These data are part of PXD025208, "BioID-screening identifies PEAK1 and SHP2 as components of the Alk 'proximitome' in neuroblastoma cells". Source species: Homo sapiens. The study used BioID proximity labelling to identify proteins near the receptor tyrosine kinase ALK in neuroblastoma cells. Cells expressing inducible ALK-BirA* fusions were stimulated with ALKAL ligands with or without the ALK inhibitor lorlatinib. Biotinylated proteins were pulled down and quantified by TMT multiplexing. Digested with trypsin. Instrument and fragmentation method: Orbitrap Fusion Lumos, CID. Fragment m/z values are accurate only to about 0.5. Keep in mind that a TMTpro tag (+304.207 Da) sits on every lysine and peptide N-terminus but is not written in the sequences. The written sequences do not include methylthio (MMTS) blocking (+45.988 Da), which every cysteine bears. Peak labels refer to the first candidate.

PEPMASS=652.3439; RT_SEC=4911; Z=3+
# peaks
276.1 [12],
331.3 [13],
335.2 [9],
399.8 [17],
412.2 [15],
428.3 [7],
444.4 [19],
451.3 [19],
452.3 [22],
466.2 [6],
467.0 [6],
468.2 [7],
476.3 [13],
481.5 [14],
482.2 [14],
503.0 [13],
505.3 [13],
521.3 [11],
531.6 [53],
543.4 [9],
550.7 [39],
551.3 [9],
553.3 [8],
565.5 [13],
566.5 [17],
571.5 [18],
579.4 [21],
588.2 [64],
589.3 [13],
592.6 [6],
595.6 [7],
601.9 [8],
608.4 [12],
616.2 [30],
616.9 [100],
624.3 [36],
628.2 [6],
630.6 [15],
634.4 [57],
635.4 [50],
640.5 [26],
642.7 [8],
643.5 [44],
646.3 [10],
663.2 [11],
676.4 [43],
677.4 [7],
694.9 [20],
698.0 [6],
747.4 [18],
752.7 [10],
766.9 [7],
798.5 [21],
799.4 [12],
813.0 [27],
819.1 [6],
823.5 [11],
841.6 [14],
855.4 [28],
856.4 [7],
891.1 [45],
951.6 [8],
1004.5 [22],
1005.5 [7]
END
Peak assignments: 331.3 [y3 +GVR], 444.4 [y4 +I], 543.4 [y5 +V], 798.5 [y8 +PAS], 399.8 [y8²⁺], 855.4 [y9 +G], 428.3 [y9²⁺], 1004.5 [y10 +C], 503.0 [y10²⁺], 640.5 [y12²⁺ +FQ], 676.4 [b4], 823.5 [b5 +F], 951.6 [b6 +Q], 550.7 [b7²⁺ +C], 579.4 [b8²⁺ +G], 813.0 [b13²⁺], 841.6 [b14²⁺ +G], 891.1 [b15²⁺ +V], 698.0 [b11-H2O²⁺], 747.4 [b12-H2O²⁺], 677.4 [b4 13C], 799.4 [y8 13C], 856.4 [y9 13C], 1005.5 [y10 13C]
Peptide: SQGVFQCGPASVIGVR
Match confidence: 0.99
Competing matches: none close
Modified residues: only the fixed ones
Theoretical neutral mass: 1954.0089 Da
Precursor mass error: +0.5 ppm
Intensity explained: 35%
Bond coverage: 10 of 15
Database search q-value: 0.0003
From protein: Protein-glutamine gamma-glutamyltransferase E (TGM3, Q08188)
Residues: 361-376
Taxon: Homo sapiens
Precursor neutral mass: 1954.010 Da
Order taken from the database: S1-V4, P9-S11